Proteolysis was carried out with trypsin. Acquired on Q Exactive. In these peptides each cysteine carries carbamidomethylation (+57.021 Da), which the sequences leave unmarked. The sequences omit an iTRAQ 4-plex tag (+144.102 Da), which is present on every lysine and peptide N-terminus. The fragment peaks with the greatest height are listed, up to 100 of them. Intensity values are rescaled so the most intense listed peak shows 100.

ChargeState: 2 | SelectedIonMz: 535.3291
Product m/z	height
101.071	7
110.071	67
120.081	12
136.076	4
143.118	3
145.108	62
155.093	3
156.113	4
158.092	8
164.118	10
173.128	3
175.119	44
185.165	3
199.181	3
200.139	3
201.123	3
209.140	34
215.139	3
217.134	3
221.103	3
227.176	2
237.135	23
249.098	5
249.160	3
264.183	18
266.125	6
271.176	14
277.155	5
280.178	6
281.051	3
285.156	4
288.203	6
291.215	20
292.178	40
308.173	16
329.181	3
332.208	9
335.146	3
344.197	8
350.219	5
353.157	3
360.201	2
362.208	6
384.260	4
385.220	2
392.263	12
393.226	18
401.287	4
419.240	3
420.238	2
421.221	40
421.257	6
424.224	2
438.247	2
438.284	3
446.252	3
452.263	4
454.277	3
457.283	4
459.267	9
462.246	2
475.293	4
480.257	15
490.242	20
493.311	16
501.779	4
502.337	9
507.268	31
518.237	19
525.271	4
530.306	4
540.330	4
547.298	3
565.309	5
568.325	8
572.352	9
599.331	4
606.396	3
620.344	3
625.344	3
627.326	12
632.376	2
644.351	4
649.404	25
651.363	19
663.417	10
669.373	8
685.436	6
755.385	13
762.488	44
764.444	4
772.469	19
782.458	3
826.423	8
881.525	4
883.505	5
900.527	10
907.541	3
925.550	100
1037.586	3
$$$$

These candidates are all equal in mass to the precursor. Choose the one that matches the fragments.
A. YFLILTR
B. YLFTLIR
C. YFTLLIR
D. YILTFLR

B. For the b and y ions, the match counts are 5 for A, 11 for B, 7 for C and 7 for D.

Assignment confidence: 99%
Matched peaks:
  175.119 y1 +R
  288.203 y2 +I
  401.287 y3 +L
  502.337 y4 +T
  649.404 y5 +F
  762.488 y6 +L
  308.173 b1 +Y
  421.257 b2 +L
  568.325 b3 +F
  669.373 b4 +T
  782.458 b5 +L
  158.092 y1-NH3
  271.176 y2-NH3
  384.260 y3-NH3
  632.376 y5-NH3
  651.363 b4-H2O
  764.444 b5-H2O
  280.178 a1
  540.330 a3
  344.197 LFT-H2O internal
  362.208 LFT internal
  475.293 LFTL internal
  120.081 immonium F
  136.076 immonium Y
  145.108 tag ion